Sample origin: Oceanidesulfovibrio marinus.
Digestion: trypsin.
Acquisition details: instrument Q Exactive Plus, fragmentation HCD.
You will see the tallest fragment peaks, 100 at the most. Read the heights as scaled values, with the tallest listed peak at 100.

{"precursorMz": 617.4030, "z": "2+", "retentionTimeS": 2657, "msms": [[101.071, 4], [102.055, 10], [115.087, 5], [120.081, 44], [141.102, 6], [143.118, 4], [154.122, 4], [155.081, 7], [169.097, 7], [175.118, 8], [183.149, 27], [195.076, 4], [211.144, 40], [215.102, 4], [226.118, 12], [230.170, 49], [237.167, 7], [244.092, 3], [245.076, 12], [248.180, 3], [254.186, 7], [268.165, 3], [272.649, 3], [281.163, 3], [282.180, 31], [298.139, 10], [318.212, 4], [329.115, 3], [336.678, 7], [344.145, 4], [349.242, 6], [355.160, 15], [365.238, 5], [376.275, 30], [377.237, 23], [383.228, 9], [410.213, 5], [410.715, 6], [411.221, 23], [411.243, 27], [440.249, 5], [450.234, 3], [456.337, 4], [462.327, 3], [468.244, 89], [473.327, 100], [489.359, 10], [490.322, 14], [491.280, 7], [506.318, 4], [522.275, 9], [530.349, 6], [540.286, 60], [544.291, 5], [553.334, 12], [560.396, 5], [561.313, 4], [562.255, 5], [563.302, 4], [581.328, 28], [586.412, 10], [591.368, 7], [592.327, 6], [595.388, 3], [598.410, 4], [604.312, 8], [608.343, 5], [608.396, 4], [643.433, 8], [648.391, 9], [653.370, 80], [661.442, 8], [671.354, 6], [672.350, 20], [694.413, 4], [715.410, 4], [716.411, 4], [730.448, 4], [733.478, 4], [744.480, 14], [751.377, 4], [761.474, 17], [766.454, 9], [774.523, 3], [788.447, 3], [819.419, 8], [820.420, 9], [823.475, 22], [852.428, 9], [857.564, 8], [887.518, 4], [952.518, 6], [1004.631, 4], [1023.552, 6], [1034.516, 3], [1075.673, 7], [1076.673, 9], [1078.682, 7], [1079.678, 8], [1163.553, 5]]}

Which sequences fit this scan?
1. (tmt)-FITGLPK(tmt), high, 99%

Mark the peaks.
  376.275 y1
  473.327 y2
  586.412 y3
  643.433 y4
  744.480 y5
  857.564 y6
  377.237 b1
  490.322 b2
  591.368 b3
  648.391 b4
  761.474 b5
  349.242 a1
  462.327 a2
  733.478 a5
  608.396 parent-H2O++
  268.165 int GLP
  120.081 immonium F
  230.170 tag ion
Probable second peptide in the scan: (tmt)-GTTDFTPQLTALK(tmt)/3 at m/z 617.69, with y2 489.359, y3 560.396, b4 604.312, y4 661.442, b5 751.377, y5 774.523, b6 852.428